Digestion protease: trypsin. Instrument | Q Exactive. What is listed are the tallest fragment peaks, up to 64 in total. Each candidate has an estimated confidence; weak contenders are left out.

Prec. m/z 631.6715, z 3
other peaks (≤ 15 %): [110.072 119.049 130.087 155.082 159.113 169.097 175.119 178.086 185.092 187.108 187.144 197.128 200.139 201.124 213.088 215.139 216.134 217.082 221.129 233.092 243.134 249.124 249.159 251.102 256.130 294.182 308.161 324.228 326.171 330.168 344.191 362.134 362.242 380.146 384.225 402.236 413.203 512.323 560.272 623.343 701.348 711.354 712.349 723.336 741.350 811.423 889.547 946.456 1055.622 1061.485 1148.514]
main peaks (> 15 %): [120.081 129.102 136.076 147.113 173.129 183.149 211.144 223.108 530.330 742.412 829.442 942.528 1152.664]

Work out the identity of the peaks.
y1 +K = 147.113, y3 +SK = 362.242, y5 +PA = 530.330, y7 +PD = 742.412, y8 +S = 829.442, y9 +L = 942.528, y11 +PI = 1152.664, b2 +YS = 251.102, b3 +E = 380.146, b6 +ITF = 741.350, y1-H2O = 129.102, y1-NH3 = 130.087, y5-H2O = 512.323, b2-H2O = 233.092, b3-H2O = 362.134, b6-H2O = 723.336, a2 = 223.108, int(PA) = 169.097, int(LS-CO) = 173.129, int(PI-CO) = 183.149, int(SP) = 185.092, int(IT-CO) = 187.144, int(IT-H2O) = 197.128, int(LS) = 201.124, int(PI) = 211.144, int(PD) = 213.088, int(IT) = 215.139, int(SK) = 216.134, int(SE) = 217.082, int(TF-CO) = 221.129, int(EI) = 243.134, int(TF) = 249.124, int(PAS) = 256.130, int(PIL) = 324.228, int(SEI) = 330.168, int(PASK) = 384.225, int(LSPD) = 413.203, int(PILSPD) = 623.343, immonium F = 120.081, immonium Y = 136.076

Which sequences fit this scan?
YSEITFPILSPDPASKK [99%]

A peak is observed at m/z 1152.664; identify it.
m/z 1152.664 represents y11, namely the last 11 residues (PILSPDPASKK), charge 1+.

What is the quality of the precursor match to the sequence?
The error is -0.2 ppm, given a calculated m/z of 631.6717.

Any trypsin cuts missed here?
The count is 1, after K16.